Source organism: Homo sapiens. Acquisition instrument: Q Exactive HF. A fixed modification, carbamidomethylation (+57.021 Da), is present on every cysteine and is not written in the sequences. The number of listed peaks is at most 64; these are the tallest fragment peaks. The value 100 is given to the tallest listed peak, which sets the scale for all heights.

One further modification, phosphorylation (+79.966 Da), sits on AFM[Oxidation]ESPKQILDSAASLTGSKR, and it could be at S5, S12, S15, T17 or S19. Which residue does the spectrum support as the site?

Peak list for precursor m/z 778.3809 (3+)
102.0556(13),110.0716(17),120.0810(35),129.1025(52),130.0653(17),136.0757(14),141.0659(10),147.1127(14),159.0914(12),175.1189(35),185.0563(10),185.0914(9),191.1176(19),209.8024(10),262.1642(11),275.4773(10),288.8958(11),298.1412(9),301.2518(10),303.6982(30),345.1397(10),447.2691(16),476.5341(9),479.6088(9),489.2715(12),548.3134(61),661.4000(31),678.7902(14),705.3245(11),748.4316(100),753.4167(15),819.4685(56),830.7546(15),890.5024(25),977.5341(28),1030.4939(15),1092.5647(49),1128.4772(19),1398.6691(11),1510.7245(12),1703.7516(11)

AFM[Oxidation]ES[Phospho]PKQILDSAASLTGSKR, modified at S5. The signal assigned to y10 at 977.5341, y11 at 1092.5647 and b9 at 1128.4772 is compatible with S5 and not with S12. The modification must be on S5, not on S15, to fit y7 at 748.4316, y8 at 819.4685 and y11 at 1092.5647. The signal assigned to y5 at 548.3134, y7 at 748.4316 and y8 at 819.4685 is compatible with S5 and not with T17.

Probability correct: 99%
Peak assignments: 175.1189 -> y1, 447.2691 -> y4, 548.3134 -> y5, 661.4000 -> y6, 748.4316 -> y7, 819.4685 -> y8, 890.5024 -> y9, 977.5341 -> y10, 489.2715 -> y10++, 1092.5647 -> y11, 1128.4772 -> b9, 678.7902 -> b11++, 1030.4939 -> b9-H3PO4, 191.1176 -> a2, 345.1397 -> internal DSAA, 102.0556 -> immonium E, 120.0810 -> immonium F